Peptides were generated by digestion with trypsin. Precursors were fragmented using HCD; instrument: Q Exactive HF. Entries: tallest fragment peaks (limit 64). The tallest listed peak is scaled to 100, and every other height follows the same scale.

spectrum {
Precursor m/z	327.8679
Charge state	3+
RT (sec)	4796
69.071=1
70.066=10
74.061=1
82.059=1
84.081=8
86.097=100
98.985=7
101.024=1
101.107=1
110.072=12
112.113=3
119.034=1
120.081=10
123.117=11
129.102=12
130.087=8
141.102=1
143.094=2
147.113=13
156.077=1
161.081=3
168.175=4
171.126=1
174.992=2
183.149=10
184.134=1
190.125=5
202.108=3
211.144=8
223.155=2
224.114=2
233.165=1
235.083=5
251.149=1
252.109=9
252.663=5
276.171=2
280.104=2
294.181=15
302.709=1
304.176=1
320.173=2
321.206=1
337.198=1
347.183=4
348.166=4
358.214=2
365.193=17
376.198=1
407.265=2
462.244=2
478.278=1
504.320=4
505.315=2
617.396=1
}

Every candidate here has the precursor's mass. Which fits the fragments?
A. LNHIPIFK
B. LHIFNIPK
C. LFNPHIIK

A fits best.

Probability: 0.98
Peak labels:
70.066  imm. P
74.061  y1(2+)
84.081  imm. K-NH3
86.097  imm. L/I
101.107  imm. K
110.072  imm. H
120.081  imm. F
129.102  y1-H2O
130.087  y1-NH3
147.113  y1
183.149  int(IP-CO)
211.144  int(IP)
223.155  int(HI-CO)
224.114  int(NH-CO)
251.149  int(HI)
252.109  int(NH)
252.663  y4(2+)
276.171  y2-H2O
294.181  y2
337.198  a3
347.183  b3-H2O
348.166  b3-NH3
358.214  int(PIF)
365.193  b3
407.265  y3
462.244  int(NHIP)
478.278  b4
504.320  y4
617.396  y5